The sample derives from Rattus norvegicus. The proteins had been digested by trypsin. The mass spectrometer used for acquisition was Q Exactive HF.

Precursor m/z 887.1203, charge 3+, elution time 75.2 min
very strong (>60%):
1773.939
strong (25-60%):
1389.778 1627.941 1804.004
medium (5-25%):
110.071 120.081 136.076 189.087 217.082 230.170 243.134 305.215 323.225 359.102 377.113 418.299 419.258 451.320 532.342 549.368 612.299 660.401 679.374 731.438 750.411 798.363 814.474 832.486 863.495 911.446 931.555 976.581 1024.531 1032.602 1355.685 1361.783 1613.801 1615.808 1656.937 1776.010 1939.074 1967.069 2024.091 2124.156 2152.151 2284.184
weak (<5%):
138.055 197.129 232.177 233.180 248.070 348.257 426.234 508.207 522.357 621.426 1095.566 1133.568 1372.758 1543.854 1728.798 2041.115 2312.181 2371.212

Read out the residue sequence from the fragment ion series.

Neutral mass 2658.339 Da (precursor m/z 887.1203, 3+).

b-ion series, N-terminus onward, starting at 1.007 (a proton):
b1 418.299: +417.292 = L/I with the terminal +304.21
b2 532.342: +114.043 = N
b3 660.401: +128.059 = Q
b4 731.438: +71.037 = A
b5 832.486: +101.048 = T
b6 931.555: +99.069 = V
b7 1032.602: +101.047 = T
b ion 1389.778: +357.176 = residues left unassigned
b ion 1543.854: +154.076 = a gap (could be G + P, in either order)
b ion 1656.937: +113.083 = L/I
b ion 1804.004: +147.067 = F
b ion 1967.069: +163.065 = Y
b ion 2024.091: +57.022 = G
b ion 2152.151: +128.060 = Q
b ion 2312.181: +160.030 = C(+57.02)
Last b -> MH+ - H2O (whole peptide): 329.15 = residues left unassigned

What the steps support is (+304.21)-LNQATVT(357.176 Da)(154.076 Da)LFYGQC(+57.02)(329.15 Da); they leave the rest open. Mass does not tell L from I, so L stands for either.

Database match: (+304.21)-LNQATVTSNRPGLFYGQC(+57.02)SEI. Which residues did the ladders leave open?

357.176 = SNR (calculated 357.176)
154.076 = PG (calculated 154.074)
329.15 = SEI (calculated 329.159)
Total: 2658.340 Da calculated, 2658.339 Da from the precursor.

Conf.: confident, 99%
Assigned peaks: 120.081 (Imm-F) | 136.076 (Imm-Y) | 243.134 (y2-H2O) | 305.215 (whole tag) | 359.102 (C(+57.02)SE-H2O internal) | 377.113 (C(+57.02)SE internal) | 418.299 (b1) | 508.207 (y4) | 532.342 (b2) | 660.401 (b3) | 731.438 (b4) | 814.474 (b5-H2O) | 832.486 (b5) | 931.555 (b6) | 1032.602 (b7) | 1361.783 (a10) | 1372.758 (b10-NH3) | 1389.778 (b10) | 1543.854 (b12) | 1656.937 (b13) | 1728.798 (y15) | 1776.010 (a14) | 1804.004 (b14) | 1939.074 (a15) | 1967.069 (b15) | 2024.091 (b16) | 2124.156 (a17) | 2152.151 (b17) | 2284.184 (a18) | 2312.181 (b18)